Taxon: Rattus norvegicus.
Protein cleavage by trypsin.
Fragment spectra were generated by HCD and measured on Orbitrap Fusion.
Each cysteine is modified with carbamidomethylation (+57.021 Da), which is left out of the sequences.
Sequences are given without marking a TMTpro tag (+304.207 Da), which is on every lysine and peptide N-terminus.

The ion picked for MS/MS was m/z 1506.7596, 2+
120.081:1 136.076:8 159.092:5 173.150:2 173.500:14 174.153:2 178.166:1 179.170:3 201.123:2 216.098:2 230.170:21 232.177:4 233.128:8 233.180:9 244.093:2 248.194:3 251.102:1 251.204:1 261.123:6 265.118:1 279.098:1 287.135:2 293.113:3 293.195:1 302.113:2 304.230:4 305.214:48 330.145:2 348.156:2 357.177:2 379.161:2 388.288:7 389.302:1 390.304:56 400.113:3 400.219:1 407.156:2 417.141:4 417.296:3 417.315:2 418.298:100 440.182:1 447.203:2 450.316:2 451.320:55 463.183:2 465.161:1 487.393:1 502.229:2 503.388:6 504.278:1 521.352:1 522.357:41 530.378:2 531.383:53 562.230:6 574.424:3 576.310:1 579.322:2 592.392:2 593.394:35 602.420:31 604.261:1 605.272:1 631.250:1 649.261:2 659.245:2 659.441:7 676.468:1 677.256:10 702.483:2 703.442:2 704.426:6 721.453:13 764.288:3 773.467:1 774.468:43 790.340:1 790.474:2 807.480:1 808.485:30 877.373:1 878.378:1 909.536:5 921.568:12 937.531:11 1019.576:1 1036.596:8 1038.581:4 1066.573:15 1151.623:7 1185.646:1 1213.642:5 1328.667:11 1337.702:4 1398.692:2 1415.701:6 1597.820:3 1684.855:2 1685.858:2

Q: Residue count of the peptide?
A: It contains 21 residues.

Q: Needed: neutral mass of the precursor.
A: 3011.505 Da, where the mass equals 2 times (m/z − 1.00728).

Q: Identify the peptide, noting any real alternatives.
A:
  ILAGDYEFDSPYWDDISQAAK, probability 99%

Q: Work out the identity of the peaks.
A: 120.081 imm(F); 136.076 imm(Y); 159.092 imm(W); 201.123 IS internal; 216.098 SQ internal; 233.128 PY-CO internal; 244.093 AGD internal; 251.102 DY-CO internal; 261.123 PY internal; 265.118 YE-CO internal; 279.098 DY internal; 287.135 SQA internal; 293.113 YE internal; 302.113 WD internal; 305.214 intact tag; 330.145 SPY-H2O internal; 348.156 SPY internal; 357.177 LAGD internal; 390.304 a1+; 400.219 ISQA internal; 407.156 AGDY internal; 417.141 WDD internal; 418.298 b1+; 440.182 YEF internal; 447.203 PYW internal; 451.320 y1+; 463.183 DSPY internal; 465.161 GDYE internal; 503.388 a2+; 522.357 y2+; 531.383 b2+; 562.230 PYWD internal; 574.424 a3+; 593.394 y3+; 602.420 b3+; 659.441 b4+; 677.256 PYWDD internal; 703.442 y4-H2O+; 704.426 y4-NH3+; 721.453 y4+; 774.468 b5+; 790.340 PYWDDI internal; 790.474 y5-H2O+; 808.485 y5+; 909.536 a6+; 921.568 y6+; 937.531 b6+; 1019.576 y7-NH3+; 1036.596 y7+; 1038.581 a7+; 1066.573 b7+; 1151.623 y8+; 1185.646 a8+; 1213.642 b8+; 1328.667 b9+; 1337.702 y9+; 1415.701 b10+; 1597.820 y11+; 1684.855 y12+; 1685.858 y12+ iso1

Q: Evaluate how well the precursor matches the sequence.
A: Against the calculated m/z of 1506.7598, the error is -0.1 ppm.

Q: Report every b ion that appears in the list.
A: b1, b2, b3, b4, b5, b6, b7, b8, b9 and b10.

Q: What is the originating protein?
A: CaM kinase-like vesicle-associated protein (Camkv, Q63092), residues 240 to 260.

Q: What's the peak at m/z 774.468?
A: The signal at m/z 774.468 is annotated b5+: the first 5 residues (ILAGD), charge 1+.